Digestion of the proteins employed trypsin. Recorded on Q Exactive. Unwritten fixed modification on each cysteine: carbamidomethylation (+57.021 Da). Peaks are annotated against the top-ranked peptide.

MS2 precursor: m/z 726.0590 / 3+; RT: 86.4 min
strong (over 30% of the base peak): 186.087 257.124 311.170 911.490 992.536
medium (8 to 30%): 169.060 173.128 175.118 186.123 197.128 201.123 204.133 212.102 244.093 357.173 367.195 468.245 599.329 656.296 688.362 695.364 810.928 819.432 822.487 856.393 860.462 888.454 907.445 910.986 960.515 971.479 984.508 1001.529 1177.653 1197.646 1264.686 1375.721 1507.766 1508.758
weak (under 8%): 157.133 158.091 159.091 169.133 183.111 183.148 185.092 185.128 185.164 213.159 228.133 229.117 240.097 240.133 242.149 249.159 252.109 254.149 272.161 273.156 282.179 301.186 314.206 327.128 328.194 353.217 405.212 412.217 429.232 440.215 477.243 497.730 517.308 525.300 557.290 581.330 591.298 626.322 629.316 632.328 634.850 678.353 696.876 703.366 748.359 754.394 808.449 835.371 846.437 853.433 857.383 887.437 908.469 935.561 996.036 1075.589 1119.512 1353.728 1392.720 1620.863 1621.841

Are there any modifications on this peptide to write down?
No reportable modification.

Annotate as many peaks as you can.
204.133: y2 +GK; 367.195: y3 +Y; 468.245: y4 +T; 581.330: y5 +L; 695.364: y6 +N; 808.449: y7 +L; 992.536: y9 +PS; 1177.653: y11 +GK; 1264.686: y12 +S; 696.876: y13²⁺ +Q; 1507.766: y14 +D; 754.394: y14²⁺; 1620.863: y15 +L; 810.928: y15²⁺; 860.462: y16²⁺ +V; 910.986: y17²⁺ +T; 960.515: y18²⁺ +V; 996.036: y19²⁺ +A; 186.087: b2 +AN; 257.124: b3 +A; 186.123: y2-H2O; 1375.721: y13-NH3; 688.362: y13-NH3²⁺; 169.060: b2-NH3; 240.097: b3-NH3; 440.215: b5-NH3; 632.328: b13-H2O²⁺; 846.437: b17-NH3²⁺; 158.091: a2; 173.128: VT-CO internal; 183.111: VT-H2O internal; 185.092: PS internal; 185.164: VL-CO internal; 201.123: VT internal; 213.159: VL internal; 228.133: LN internal; 229.117: LD internal; 244.093: DQ internal; 254.149: AVT-H2O internal; 272.161: AVT internal; 273.156: SGK internal; 314.206: TVL internal; 357.173: LDQ internal; 412.217: PSLN internal; 429.232: TVLD internal; 525.300: PSLNL internal; 911.490: y17²⁺ 13C; 1508.758: y14 13C

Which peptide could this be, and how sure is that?
ANAVTVLDQSGKPSLNLTYGK
Probability correct: 99%

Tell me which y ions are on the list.
y2, y3, y4, y5, y6, y7, y9, y11, y12, y13, y14, y15, y16, y17, y18 and y19.

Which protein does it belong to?
Disco-interacting protein 2 homolog B,Disco-interacting protein 2 homolog C,Disco-interacting protein 2 homolog A,Disco-interacting protein 2,Disco-interacting protein 2 homolog B-A (MEDL_26089, A0A8S3RZ38), residues 406 to 426.

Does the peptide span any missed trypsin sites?
No missed cleavages.

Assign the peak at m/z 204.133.
The ion observed at m/z 204.133 is y2. It represents the last 2 residues (GK), charge 1+.